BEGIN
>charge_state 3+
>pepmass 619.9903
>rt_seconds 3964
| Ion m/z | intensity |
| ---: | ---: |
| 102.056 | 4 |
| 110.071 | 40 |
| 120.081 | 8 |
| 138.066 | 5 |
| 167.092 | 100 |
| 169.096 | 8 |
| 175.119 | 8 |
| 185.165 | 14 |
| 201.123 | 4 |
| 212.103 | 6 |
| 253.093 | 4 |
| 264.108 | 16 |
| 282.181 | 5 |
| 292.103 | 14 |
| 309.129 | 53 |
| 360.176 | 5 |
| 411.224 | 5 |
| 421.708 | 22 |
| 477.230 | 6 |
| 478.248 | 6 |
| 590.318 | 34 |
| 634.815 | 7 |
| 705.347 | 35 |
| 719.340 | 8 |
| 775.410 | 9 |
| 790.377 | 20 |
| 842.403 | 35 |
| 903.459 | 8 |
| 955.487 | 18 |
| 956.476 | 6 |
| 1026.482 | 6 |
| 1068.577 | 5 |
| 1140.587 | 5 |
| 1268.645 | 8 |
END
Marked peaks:
* 175.119 = y1 +R
* 477.230 = y4 +SSQ
* 590.318 = y5 +L
* 705.347 = y6 +D
* 842.403 = y7 +H
* 421.708 = y7^2
* 955.487 = y8 +L
* 478.248 = y8^2
* 1068.577 = y9 +L
* 775.410 = y14^2
* 309.129 = b2 +H[+57.0215]N
* 719.340 = b6
* 360.176 = b6^2
* 790.377 = b7 +A
* 903.459 = b8 +L
* 1268.645 = b11 +LHD
* 634.815 = b11^2
* 292.103 = b2-NH3
* 167.092 = a1
* 169.096 = PA internal
* 201.123 = LS internal
* 212.103 = NP internal
* 253.093 = HD internal
* 282.181 = PAI internal
* 102.056 = imm. E
* 110.071 = imm. H
Rank 1: H[+57.0215]NPAIEALLHDLSSQR
Est. probability: 0.55
Runners-up: [+57.0215]-HNPAIEALLHDLSSQR 0.15
Measured neutral mass: 1856.949 Da

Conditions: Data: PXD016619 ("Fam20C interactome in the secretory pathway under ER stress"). Sample from Homo sapiens. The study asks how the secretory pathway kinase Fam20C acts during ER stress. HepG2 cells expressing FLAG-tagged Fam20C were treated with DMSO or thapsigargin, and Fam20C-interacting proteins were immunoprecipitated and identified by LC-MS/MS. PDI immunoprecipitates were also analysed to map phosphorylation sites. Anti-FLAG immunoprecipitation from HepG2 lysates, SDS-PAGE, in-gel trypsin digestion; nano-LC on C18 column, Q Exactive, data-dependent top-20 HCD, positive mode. Peptides were generated by digestion with trypsin. MS instrument: Q Exactive | fragmentation: HCD.